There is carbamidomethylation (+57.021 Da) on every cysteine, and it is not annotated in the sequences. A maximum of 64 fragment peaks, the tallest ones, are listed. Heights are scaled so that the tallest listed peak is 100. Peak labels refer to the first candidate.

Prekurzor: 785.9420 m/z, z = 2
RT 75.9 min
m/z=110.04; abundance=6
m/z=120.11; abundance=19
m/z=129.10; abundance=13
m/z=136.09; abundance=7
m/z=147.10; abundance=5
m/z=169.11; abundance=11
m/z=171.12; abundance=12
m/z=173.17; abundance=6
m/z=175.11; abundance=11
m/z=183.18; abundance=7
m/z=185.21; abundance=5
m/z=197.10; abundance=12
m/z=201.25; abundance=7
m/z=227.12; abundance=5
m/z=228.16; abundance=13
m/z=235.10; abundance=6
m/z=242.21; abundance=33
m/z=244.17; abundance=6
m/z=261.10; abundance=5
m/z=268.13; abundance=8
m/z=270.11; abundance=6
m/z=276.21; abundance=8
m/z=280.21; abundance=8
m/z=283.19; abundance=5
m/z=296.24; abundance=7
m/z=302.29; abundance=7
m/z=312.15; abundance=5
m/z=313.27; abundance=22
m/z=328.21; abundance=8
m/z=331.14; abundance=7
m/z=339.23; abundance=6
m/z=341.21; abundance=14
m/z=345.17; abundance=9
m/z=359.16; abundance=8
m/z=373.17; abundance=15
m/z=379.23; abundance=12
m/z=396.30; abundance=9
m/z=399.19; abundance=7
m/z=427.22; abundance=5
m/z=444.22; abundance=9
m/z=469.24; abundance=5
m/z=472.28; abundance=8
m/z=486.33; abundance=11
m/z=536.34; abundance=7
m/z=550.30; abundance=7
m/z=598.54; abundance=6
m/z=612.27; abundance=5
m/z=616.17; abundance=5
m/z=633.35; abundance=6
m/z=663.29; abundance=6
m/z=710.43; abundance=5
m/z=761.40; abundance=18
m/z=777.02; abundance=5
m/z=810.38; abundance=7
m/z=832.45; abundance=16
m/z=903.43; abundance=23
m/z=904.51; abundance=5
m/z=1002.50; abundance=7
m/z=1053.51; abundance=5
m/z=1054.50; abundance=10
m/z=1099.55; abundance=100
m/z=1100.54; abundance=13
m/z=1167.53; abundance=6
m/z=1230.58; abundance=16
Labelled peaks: y(1) = 175.11 | y(2) = 276.21 | y(4) = 486.33 | y(5) = 633.35 | y(7) = 761.40 | y(8) = 832.45 | y(9) = 903.43 | y(10) = 1002.50 | y(11) = 1099.55 | y(11)(2+) = 550.30 | y(12) = 1230.58 | b(2) = 171.12 | b(3) = 242.21 | b(4) = 341.21 | b(5) = 472.28 | b(9) = 810.38 | y(4)-NH3 = 469.24 | a(4) = 313.27 | a(5) = 444.22 | precursor-H2O(2+) = 777.02 | imm. F = 120.11 | y(9) isotope = 904.51 | y(11) isotope = 1100.54
Candidates:
- LGAVMPVAAGAFPLTR | very strong
PTMs: none
Elemental formula: C72H119N19O18S
Matched intensity: 56%
Cleavages seen: 12 of 15
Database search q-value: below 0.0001
Measured neutral mass: 1569.869 Da
Stretches of unproven order: L1-G2, G10-A11, P13-L14

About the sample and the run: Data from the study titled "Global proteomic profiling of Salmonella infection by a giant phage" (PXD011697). Sample from Salmonella phage SPN3US. Recorded for this sample: material: cells; medium: M9CA medium with glucose. Enzyme used for proteolysis: trypsin. The peptides were measured on Orbitrap Fusion Lumos. Fragment m/z values are accurate only to about 0.5.